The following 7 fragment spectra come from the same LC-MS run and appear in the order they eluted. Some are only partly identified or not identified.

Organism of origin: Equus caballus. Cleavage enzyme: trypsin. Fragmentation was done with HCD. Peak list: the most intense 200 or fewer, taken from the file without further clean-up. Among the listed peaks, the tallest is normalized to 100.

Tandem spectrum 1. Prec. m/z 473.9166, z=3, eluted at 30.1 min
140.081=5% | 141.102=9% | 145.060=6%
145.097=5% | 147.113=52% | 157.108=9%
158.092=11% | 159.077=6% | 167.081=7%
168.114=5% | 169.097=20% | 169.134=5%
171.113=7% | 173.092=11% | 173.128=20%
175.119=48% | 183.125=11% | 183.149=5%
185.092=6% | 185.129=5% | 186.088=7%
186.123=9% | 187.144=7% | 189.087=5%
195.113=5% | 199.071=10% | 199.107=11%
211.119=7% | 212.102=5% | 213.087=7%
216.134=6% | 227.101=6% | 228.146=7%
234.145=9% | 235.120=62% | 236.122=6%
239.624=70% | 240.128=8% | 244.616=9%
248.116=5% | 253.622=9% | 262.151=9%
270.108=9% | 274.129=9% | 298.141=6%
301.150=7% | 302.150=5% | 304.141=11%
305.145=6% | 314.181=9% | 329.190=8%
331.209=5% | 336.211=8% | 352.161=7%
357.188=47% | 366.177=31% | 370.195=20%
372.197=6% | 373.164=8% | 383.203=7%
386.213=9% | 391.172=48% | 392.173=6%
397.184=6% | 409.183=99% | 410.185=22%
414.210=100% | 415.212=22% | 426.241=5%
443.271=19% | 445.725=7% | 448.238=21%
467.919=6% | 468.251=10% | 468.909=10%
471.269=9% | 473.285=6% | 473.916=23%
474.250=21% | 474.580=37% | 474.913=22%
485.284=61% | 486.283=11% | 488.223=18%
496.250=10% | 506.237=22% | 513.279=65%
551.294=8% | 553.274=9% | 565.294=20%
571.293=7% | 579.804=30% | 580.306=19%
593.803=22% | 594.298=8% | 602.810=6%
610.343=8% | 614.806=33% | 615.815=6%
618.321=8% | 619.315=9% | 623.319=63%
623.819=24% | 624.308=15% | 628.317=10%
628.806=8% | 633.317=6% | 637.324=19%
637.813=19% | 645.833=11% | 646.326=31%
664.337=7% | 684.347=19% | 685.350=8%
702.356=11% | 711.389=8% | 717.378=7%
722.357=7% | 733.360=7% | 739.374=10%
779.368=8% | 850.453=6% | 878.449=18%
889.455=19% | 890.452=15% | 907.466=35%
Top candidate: RAADVAALEGGFSR
Match confidence: 90%
Peaks accounted for: 175.119 = y1 | 262.151 = y2 | 383.203 = y7++ | 907.466 = y9 | 228.146 = b2 | 414.210 = b4 | 513.279 = b5 | 579.804 = b12++ | 623.319 = b13++ | 157.108 = y1-H2O | 158.092 = y1-NH3 | 448.238 = y4-H2O | 506.237 = y5-NH3 | 253.622 = y5-NH3++ | 889.455 = y9-H2O | 445.725 = y9-NH3++ | 211.119 = b2-NH3 | 397.184 = b4-NH3 | 496.250 = b5-NH3 | 571.293 = b12-NH3++ | 614.806 = b13-NH3++ | 386.213 = a4 | 485.284 = a5 | 467.919 = p-H2O+++ | 468.251 = p-NH3+++ | 473.916 = p+++ | 415.212 = b4 M+1 | 474.250 = p+++ M+1 | 486.283 = a5 M+1 | 580.306 = b12++ M+1 | 623.819 = b13++ M+1 | 890.452 = y9-H2O M+1

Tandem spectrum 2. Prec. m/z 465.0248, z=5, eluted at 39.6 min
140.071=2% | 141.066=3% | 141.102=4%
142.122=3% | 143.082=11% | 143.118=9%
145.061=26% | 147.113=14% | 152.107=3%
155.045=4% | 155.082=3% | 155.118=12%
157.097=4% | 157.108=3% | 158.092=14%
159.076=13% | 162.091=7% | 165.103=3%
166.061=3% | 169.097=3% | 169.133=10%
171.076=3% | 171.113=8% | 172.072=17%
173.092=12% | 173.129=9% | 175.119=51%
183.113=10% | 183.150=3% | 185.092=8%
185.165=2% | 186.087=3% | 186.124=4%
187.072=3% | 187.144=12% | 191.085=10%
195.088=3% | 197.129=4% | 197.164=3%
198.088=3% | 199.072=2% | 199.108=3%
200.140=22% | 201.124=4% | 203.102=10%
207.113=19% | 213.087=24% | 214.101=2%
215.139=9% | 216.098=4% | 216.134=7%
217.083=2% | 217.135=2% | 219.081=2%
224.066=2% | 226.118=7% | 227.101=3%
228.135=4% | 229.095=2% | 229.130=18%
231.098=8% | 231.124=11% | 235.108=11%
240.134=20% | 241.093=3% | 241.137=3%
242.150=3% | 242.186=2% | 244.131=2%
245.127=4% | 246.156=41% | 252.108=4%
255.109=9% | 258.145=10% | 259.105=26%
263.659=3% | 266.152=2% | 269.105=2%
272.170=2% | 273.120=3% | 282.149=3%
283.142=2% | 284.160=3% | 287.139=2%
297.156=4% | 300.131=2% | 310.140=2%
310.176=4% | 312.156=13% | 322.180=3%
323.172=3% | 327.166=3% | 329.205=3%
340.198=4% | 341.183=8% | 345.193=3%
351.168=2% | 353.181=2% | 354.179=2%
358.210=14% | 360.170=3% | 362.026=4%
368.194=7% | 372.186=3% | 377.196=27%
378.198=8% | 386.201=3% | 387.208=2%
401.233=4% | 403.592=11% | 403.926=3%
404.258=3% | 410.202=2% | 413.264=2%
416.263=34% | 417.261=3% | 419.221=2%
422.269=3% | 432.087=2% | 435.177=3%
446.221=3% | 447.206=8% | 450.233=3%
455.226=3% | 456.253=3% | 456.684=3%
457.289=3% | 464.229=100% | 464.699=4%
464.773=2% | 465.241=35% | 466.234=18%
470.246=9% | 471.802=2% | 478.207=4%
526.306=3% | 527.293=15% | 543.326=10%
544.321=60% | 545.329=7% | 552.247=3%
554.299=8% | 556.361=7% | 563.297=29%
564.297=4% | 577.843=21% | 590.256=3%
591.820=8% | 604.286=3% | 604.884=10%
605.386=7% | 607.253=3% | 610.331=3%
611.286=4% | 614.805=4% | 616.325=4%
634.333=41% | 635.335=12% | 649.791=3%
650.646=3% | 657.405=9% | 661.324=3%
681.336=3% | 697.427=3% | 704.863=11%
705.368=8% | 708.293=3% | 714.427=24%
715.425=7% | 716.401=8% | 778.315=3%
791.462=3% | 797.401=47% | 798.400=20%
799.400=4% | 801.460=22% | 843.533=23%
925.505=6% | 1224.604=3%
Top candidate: SGNLTEDDKHNNAKYAVSMAR
Match confidence: 99%
Peaks accounted for: 175.119 = y1 | 246.156 = y2 | 377.196 = y3 | 563.297 = y5 | 282.149 = y5++ | 634.333 = y6 | 797.401 = y7 | 925.505 = y8 | 1224.604 = y11 | 681.336 = y12++ | 650.646 = y17+++ | 145.061 = b2 | 259.105 = b3 | 372.186 = b4 | 157.108 = y1-H2O | 158.092 = y1-NH3 | 229.130 = y2-NH3 | 360.170 = y3-NH3 | 446.221 = y4-H2O | 447.206 = y4-NH3 | 616.325 = y6-H2O | 241.093 = b3-H2O | 354.179 = b4-H2O | 455.226 = b5-H2O | 240.134 = internal AVS-H2O | 258.145 = internal AVS | 300.131 = internal NNA | 241.137 = internal AVS-H2O M+1 | 378.198 = y3 M+1 | 564.297 = y5 M+1 | 635.335 = y6 M+1 | 798.400 = y7 M+1 | 799.400 = y7 M+2
Probable co-eluting peptide: GASGIQGLAR [z=2] - 216.098 = b3 | 273.120 = b4 | 386.201 = b5 | 416.263 = y4 | 544.321 = y5 | 657.405 = y6 | 714.427 = y7 | 801.460 = y8

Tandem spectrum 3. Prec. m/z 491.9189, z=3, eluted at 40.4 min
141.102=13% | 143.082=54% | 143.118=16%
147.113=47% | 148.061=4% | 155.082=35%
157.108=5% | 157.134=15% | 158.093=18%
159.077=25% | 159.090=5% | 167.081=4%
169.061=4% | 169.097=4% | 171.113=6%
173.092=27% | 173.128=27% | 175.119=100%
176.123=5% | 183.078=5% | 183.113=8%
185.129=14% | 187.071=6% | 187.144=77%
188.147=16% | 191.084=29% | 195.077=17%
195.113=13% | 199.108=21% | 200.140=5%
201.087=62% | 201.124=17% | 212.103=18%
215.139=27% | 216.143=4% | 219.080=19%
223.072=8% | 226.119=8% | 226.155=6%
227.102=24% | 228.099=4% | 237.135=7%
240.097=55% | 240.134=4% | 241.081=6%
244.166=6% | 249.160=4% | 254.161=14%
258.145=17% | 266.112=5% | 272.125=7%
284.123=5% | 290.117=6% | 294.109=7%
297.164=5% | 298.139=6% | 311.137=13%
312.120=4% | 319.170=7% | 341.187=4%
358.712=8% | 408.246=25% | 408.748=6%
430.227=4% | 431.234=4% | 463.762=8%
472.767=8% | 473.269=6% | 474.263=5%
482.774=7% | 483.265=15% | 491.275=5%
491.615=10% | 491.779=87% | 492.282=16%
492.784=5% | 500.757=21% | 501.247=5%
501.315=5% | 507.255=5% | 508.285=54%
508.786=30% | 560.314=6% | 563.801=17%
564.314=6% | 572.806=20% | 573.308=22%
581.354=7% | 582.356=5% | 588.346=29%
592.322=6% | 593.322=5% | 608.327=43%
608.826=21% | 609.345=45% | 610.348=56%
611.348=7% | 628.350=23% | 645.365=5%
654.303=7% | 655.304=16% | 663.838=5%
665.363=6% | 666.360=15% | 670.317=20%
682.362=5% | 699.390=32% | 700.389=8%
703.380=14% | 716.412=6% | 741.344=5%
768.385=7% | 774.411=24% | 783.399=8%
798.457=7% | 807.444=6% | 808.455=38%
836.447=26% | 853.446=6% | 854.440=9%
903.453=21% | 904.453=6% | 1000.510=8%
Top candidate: SMALAPEADSPKTR
Match confidence: 95%
Peaks accounted for: 175.119 = y1 | 501.315 = y4 | 588.346 = y5 | 703.380 = y6 | 774.411 = y7 | 903.453 = y8 | 1000.510 = y9 | 500.757 = y9++ | 219.080 = b2 | 290.117 = b3 | 157.108 = y1-H2O | 158.093 = y1-NH3 | 191.084 = a2 | 176.123 = y1 M+1 | 904.453 = y8 M+1

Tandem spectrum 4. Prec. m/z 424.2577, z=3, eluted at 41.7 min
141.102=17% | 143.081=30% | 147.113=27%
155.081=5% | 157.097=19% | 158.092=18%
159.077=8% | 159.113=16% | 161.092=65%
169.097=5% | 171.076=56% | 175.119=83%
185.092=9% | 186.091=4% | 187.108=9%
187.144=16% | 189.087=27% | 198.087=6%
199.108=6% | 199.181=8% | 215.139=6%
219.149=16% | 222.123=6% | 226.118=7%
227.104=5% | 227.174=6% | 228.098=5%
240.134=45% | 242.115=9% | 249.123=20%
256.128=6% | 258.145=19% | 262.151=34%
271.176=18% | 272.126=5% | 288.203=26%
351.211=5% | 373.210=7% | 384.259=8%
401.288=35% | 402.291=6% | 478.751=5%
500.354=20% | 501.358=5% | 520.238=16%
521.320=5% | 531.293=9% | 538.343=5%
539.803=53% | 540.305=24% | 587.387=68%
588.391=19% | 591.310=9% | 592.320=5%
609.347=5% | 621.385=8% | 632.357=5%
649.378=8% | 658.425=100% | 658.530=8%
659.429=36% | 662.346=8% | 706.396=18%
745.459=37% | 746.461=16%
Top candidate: VGSAAARKEIIR
Match confidence: 65%
Peaks accounted for: 175.119 = y1 | 288.203 = y2 | 401.288 = y3 | 658.425 = y5 | 157.097 = b2 | 158.092 = y1-NH3 | 271.176 = y2-NH3 | 384.259 = y3-NH3 | 226.118 = b3-H2O | 402.291 = y3 M+1 | 659.429 = y5 M+1

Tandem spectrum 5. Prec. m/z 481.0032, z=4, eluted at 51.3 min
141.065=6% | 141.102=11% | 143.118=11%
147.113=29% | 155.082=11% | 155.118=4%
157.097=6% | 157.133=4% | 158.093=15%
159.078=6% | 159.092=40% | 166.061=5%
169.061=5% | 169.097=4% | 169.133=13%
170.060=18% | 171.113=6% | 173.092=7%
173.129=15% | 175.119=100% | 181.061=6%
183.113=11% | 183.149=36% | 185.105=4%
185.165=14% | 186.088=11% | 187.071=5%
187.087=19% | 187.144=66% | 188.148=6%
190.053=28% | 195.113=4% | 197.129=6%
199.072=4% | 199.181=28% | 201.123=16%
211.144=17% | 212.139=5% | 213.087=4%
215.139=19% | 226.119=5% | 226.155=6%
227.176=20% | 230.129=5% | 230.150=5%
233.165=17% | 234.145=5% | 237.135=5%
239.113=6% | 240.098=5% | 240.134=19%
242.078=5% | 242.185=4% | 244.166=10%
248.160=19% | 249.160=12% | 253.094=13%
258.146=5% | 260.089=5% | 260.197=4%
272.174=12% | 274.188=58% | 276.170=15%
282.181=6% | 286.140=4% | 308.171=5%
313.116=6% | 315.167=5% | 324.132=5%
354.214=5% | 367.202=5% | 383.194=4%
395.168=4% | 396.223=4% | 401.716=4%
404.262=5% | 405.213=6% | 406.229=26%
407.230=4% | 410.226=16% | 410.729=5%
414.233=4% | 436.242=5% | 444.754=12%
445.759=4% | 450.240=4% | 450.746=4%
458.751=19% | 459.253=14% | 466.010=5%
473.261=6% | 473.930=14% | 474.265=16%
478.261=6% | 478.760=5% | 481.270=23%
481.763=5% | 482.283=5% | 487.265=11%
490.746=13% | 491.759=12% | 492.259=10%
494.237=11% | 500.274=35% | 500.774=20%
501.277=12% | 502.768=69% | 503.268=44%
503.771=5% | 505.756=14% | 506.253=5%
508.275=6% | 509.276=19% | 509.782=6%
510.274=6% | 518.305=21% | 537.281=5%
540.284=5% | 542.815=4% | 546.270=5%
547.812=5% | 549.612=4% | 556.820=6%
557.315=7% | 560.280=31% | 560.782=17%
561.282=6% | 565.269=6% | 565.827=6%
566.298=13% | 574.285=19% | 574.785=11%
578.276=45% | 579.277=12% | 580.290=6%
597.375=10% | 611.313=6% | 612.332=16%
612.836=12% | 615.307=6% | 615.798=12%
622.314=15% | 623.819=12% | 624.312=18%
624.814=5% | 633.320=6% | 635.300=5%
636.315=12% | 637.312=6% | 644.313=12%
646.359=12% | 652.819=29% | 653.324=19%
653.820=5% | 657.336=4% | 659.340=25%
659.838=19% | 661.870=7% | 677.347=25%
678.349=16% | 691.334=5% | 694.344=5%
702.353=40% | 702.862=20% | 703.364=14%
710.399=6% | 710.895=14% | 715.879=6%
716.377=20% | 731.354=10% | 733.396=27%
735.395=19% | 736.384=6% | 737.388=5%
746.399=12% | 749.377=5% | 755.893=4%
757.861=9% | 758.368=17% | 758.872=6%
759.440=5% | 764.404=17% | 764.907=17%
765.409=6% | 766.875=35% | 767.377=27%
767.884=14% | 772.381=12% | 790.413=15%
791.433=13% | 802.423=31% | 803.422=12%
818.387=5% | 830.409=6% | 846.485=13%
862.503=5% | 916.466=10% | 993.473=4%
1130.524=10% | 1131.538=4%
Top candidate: LFKEVGQDGQPRYEVR
Match confidence: 99%
Peaks accounted for: 175.119 = y1 | 274.188 = y2 | 566.298 = y4 | 410.226 = y6++ | 474.265 = y7++ | 502.768 = y8++ | 560.280 = y9++ | 624.312 = y10++ | 652.819 = y11++ | 702.353 = y12++ | 766.875 = y13++ | 518.305 = b4 | 158.093 = y1-NH3 | 802.423 = y6-NH3 | 401.716 = y6-NH3++ | 615.307 = y10-H2O++ | 615.798 = y10-NH3++ | 644.313 = y11-NH3++ | 757.861 = y13-H2O++ | 758.368 = y13-NH3++ | 450.240 = b8-H2O++ | 233.165 = a2 | 286.140 = internal EVG | 405.213 = internal FKE | 414.233 = internal KEVG | 546.270 = internal PRYE | 410.729 = y6++ M+1 | 450.746 = b8-H2O++ M+1 | 503.268 = y8++ M+1 | 503.771 = y8++ M+2 | 560.782 = y9++ M+1 | 561.282 = y9++ M+2 | 624.814 = y10++ M+1 | 653.324 = y11++ M+1 | 653.820 = y11++ M+2 | 758.872 = y13-NH3++ M+1 | 767.377 = y13++ M+1 | 767.884 = y13++ M+2 | 803.422 = y6-NH3 M+1

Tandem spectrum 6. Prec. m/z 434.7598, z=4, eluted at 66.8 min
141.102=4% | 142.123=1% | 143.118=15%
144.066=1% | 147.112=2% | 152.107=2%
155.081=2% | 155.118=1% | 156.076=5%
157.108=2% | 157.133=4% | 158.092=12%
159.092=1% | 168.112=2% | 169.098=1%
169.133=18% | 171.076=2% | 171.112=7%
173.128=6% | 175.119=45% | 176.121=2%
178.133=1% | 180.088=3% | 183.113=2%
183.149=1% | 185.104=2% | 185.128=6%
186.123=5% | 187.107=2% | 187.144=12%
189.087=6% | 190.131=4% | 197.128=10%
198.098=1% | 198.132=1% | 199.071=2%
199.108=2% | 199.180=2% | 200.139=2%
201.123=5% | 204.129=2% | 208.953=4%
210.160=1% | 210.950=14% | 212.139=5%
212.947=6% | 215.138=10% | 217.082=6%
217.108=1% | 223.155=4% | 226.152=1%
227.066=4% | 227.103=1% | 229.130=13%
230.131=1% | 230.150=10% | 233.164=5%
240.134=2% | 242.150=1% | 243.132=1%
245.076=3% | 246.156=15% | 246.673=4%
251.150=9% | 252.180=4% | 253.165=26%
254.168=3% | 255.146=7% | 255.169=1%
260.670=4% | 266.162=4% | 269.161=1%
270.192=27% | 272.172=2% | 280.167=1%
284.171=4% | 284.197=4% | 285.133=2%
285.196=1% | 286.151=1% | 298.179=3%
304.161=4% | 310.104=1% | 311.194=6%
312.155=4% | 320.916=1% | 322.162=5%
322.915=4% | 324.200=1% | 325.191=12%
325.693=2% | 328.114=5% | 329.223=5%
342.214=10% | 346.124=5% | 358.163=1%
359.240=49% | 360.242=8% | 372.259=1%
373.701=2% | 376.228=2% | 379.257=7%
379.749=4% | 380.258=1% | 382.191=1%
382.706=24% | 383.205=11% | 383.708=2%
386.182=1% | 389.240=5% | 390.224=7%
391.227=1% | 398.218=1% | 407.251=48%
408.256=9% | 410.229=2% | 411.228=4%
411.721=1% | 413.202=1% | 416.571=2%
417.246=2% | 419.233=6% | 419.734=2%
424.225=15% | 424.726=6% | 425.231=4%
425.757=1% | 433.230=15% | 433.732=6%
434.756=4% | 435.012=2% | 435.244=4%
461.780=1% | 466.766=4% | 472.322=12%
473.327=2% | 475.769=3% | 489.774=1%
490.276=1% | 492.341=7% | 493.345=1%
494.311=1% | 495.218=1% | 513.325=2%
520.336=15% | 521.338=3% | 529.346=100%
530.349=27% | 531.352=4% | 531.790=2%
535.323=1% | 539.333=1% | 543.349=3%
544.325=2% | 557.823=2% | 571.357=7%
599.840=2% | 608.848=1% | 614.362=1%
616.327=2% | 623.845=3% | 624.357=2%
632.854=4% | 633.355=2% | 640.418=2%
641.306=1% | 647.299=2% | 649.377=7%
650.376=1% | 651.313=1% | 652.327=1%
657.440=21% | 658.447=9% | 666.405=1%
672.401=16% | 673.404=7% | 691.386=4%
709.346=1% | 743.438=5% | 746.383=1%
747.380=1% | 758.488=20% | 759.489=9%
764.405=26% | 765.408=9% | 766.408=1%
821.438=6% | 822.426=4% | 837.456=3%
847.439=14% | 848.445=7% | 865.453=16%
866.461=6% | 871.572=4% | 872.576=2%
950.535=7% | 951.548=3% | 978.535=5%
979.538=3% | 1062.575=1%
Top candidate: LRHLEDTLTKGILAR
Match confidence: 99%
Peaks accounted for: 175.119 = y1 | 246.156 = y2 | 359.240 = y3 | 472.322 = y4 | 529.346 = y5 | 657.440 = y6 | 329.223 = y6++ | 758.488 = y7 | 379.749 = y7++ | 871.572 = y8 | 544.325 = y10++ | 608.848 = y11++ | 270.192 = b2 | 407.251 = b3 | 204.129 = b3++ | 520.336 = b4 | 260.670 = b4++ | 649.377 = b5 | 325.191 = b5++ | 764.405 = b6 | 382.706 = b6++ | 865.453 = b7 | 978.535 = b8 | 489.774 = b8++ | 632.854 = b11++ | 157.108 = y1-H2O | 158.092 = y1-NH3 | 229.130 = y2-NH3 | 342.214 = y3-NH3 | 640.418 = y6-NH3 | 535.323 = y10-H2O++ | 599.840 = y11-H2O++ | 252.180 = b2-H2O | 253.165 = b2-NH3 | 389.240 = b3-H2O | 390.224 = b3-NH3 | 747.380 = b6-NH3 | 373.701 = b6-H2O++ | 847.439 = b7-H2O | 424.225 = b7-H2O++ | 623.845 = b11-H2O++ | 379.257 = a3 | 492.341 = a4 | 837.456 = a7 | 950.535 = a8 | 434.756 = p++++ | 143.118 = internal GI-CO | 157.133 = internal LA-CO | 171.112 = internal GI | 185.128 = internal LA | 186.123 = internal KG | 187.144 = internal TL-CO | 189.087 = internal DT-CO | 197.128 = internal TL-H2O | 199.071 = internal DT-H2O | 212.139 = internal TK-H2O | 215.138 = internal TL | 217.082 = internal DT | 223.155 = internal HL-CO | 227.066 = internal ED-H2O | 230.150 = internal TK | 243.132 = internal LE | 245.076 = internal ED | 251.150 = internal HL | 284.197 = internal GIL | 328.114 = internal EDT-H2O | 346.124 = internal EDT | 358.163 = internal LED | 495.218 = internal HLED | 176.121 = y1 M+1 | 198.132 = internal TL-H2O M+1 | 254.168 = b2-NH3 M+1 | 255.169 = b2-NH3 M+2 | 325.693 = b5++ M+1 | 360.242 = y3 M+1 | 380.258 = a3 M+1 | 383.205 = b6++ M+1 | 383.708 = b6++ M+2 | 391.227 = b3-NH3 M+1 | 408.256 = b3 M+1 | 424.726 = b7-H2O++ M+1 | 425.231 = b7-H2O++ M+2 | 435.012 = p++++ M+1 | 473.327 = y4 M+1 | 490.276 = b8++ M+1 | 493.345 = a4 M+1 | 521.338 = b4 M+1 | 530.349 = y5 M+1 | 531.352 = y5 M+2 | 633.355 = b11++ M+1 | 650.376 = b5 M+1 | 658.447 = y6 M+1 | 759.489 = y7 M+1 | 765.408 = b6 M+1 | 766.408 = b6 M+2 | 848.445 = b7-H2O M+1 | 866.461 = b7 M+1 | 872.576 = y8 M+1 | 979.538 = b8 M+1

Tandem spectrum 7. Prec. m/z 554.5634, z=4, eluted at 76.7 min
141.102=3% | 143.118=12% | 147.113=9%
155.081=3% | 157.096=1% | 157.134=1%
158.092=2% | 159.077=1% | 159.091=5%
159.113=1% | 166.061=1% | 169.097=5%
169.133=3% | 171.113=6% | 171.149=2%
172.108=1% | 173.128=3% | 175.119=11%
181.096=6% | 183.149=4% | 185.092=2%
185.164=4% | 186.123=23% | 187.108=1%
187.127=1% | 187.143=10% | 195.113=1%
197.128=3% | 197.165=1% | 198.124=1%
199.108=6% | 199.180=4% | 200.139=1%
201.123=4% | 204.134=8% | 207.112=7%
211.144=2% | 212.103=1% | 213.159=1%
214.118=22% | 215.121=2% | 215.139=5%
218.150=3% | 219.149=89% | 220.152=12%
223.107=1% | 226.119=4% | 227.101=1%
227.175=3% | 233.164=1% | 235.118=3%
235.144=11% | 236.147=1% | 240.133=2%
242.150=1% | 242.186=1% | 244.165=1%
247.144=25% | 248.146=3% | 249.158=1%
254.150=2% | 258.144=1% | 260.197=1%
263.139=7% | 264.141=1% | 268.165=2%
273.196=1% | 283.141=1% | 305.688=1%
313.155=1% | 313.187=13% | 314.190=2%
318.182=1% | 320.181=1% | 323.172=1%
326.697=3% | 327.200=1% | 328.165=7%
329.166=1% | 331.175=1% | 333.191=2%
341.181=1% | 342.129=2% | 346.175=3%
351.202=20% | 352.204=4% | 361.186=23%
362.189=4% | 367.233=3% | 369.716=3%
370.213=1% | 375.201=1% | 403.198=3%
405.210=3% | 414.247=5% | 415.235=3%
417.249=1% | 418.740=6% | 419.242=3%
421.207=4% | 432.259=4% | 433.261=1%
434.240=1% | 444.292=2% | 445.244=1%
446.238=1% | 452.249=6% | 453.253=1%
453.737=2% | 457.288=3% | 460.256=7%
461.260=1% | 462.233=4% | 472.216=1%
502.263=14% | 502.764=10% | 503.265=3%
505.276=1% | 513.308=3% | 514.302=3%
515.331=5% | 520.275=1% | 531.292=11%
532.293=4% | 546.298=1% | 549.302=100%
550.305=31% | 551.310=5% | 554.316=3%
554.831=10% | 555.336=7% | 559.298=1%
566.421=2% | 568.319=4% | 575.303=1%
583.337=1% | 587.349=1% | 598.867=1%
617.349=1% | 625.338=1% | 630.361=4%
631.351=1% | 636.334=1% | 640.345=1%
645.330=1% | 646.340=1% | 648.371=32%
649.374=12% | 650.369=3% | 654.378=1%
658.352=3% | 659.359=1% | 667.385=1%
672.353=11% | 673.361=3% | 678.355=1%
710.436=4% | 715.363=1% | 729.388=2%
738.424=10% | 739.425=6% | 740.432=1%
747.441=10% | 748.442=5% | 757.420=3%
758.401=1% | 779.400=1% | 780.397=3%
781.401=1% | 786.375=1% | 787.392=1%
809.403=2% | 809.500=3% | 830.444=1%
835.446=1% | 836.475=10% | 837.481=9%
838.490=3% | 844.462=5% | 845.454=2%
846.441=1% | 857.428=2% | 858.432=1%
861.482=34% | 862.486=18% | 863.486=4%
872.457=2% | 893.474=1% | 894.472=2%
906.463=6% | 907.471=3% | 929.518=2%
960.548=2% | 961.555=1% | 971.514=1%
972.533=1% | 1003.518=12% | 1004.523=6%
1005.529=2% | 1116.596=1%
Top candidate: none found
A peptide near this m/z would explain some peaks: FVNVVPTFGK [z=2] - 147.113 = y1 | 204.134 = y2 | 247.144 = b2 | 351.202 = y3 | 361.186 = b3 | 452.249 = y4 | 460.256 = b4 | 549.302 = y5 | 648.371 = y6 | 747.441 = y7 | 757.420 = b7 | 861.482 = y8 | 960.548 = y9